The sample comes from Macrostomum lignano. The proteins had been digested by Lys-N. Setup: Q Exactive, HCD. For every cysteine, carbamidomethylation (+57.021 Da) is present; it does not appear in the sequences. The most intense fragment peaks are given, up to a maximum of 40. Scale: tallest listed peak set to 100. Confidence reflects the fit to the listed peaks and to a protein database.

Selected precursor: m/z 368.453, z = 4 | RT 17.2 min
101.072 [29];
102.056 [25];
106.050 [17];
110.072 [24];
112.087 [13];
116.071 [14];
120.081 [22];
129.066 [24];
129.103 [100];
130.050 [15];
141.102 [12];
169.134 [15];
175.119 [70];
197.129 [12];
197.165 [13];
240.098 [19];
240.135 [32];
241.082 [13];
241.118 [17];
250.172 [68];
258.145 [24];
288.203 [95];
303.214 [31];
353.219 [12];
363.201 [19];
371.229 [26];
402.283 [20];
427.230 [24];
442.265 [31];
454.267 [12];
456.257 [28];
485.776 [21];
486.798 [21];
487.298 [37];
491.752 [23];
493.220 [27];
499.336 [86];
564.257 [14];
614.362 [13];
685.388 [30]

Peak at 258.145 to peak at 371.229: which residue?
The residue mass of leucine or isoleucine (L/I) is 113.084, which matches the gap of 113.084.

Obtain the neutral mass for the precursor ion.
Taking the proton mass 1.00728 off the m/z and then multiplying by 4 gives 1469.783 Da.

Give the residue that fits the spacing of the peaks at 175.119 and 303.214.
The gap amounts to 128.095; the matching residue is lysine (K) at residue mass 128.095.

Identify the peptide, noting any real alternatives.
  KELTQEQDPVKR (confidence 0.99)

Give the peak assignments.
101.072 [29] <Imm-Q>;
102.056 [25] <Imm-E>;
106.050 [17] <?>;
110.072 [24] <?>;
112.087 [13] <Imm-R-NH3>;
116.071 [14] <?>;
120.081 [22] <?>;
129.066 [24] <?>;
129.103 [100] <?>;
130.050 [15] <?>;
141.102 [12] <?>;
169.134 [15] <internal-PV-CO>;
175.119 [70] <y1>;
197.129 [12] <internal-PV>;
197.165 [13] <?>;
240.098 [19] <?>;
240.135 [32] <b2-H2O>;
241.082 [13] <?>;
241.118 [17] <b2-NH3>;
250.172 [68] <y4++>;
258.145 [24] <b2>;
288.203 [95] <?>;
303.214 [31] <y2>;
353.219 [12] <b3-H2O>;
363.201 [19] <y6-NH3++>;
371.229 [26] <b3>;
402.283 [20] <y3>;
427.230 [24] <y7-H2O++>;
442.265 [31] <?>;
454.267 [12] <b4-H2O>;
456.257 [28] <?>;
485.776 [21] <?>;
486.798 [21] <?>;
487.298 [37] <?>;
491.752 [23] <y8-NH3++>;
493.220 [27] <?>;
499.336 [86] <y4>;
564.257 [14] <?>;
614.362 [13] <y5>;
685.388 [30] <?>

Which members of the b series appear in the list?
b2 and b3.

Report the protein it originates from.
Uncharacterized protein (BOX15_Mlig017698g1, A0A267GMD2), residues 17 to 28.